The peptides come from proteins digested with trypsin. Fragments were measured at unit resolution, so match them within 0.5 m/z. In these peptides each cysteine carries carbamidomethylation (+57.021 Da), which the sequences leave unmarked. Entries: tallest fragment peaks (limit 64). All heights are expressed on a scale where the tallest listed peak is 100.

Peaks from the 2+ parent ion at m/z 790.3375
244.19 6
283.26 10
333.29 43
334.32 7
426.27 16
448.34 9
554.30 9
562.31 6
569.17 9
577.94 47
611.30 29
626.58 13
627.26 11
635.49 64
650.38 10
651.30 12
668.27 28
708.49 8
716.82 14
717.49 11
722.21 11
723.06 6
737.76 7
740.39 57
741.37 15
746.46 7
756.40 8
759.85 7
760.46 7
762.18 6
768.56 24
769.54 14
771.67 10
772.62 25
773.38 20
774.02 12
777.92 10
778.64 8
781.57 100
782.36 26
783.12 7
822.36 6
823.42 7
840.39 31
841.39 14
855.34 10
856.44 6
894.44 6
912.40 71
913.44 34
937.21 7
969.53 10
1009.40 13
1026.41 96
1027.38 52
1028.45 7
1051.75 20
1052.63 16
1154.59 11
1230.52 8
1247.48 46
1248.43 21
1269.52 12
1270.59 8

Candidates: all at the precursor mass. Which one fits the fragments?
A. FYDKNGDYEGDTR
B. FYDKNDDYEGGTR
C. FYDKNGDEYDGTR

Candidate C. Compare the matched b and y ions: 14 for A, 13 for B and 18 for C.

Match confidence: 99%
What each peak is:
y3 +GTR	333.29
y4 +D	448.34
y5 +Y	611.30
y6 +E	740.39
y7 +D	855.34
y8 +G	912.40
y9 +N	1026.41
y10 +K	1154.59
y10^2+	577.94
y11 +D	1269.52
y11^2+	635.49
y12^2+ +Y	716.82
b3 +FYD	426.27
b4 +K	554.30
b5 +N	668.27
b7 +GD	840.39
b8 +E	969.53
b10 +YD	1247.48
y8-H2O	894.44
y9-NH3	1009.40
b5-H2O	650.38
b5-NH3	651.30
b7-H2O	822.36
b7-NH3	823.42
b10-NH3	1230.52
a2	283.26
p-H2O^2+	781.57
y6 iso1	741.37
b7 iso1	841.39
y7 iso1	856.44
y8 iso1	913.44
y9 iso1	1027.38
b10 iso1	1248.43
y11 iso1	1270.59